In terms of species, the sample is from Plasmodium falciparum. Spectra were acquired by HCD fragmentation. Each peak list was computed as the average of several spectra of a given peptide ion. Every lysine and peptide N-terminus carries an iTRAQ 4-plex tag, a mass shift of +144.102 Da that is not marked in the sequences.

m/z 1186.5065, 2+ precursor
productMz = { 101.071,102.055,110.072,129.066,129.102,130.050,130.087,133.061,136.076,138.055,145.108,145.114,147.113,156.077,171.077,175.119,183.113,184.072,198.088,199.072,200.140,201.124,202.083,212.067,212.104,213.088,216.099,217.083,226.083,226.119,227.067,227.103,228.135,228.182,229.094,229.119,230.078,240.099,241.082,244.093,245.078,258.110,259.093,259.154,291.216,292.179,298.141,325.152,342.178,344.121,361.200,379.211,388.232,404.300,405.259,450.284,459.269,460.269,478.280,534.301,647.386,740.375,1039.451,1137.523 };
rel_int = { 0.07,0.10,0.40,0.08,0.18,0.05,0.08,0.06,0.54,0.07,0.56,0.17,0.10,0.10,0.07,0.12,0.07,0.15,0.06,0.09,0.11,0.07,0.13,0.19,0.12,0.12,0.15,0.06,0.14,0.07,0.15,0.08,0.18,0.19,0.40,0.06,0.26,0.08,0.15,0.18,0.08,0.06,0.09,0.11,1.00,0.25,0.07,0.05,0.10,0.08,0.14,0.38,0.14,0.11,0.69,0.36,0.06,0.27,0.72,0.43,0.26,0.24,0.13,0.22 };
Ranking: {"FSVFDS[Phospho]DDNSEEEIENK": "98%"}
Mods: phosphorylation on S6; Monoisotopic mass: 2370.9984 Da
Assignments: immonium E 102.06 | whole tag 145.11 | int. NS-H2O 184.07 | int. SE-H2O 199.07 | int. NS 202.08 | int. EN-CO 216.10 | int. SE 217.08 | int. EN-H2O 226.08 | int. DN 230.08 | int. EE-H2O 241.08 | int. EN 244.09 | int. EE 259.09 | y1 291.22 | b1 292.18 | b2-H2O 361.20 | b2 379.21 | y2-NH3 388.23 | y2 405.26 | a3 450.28 | b3-H2O 460.27 | b3 478.28 | y3 534.30 | y4 647.39 | b5 740.38 | b8-H3PO4 1039.45 | precursor-H3PO4²⁺ 1137.52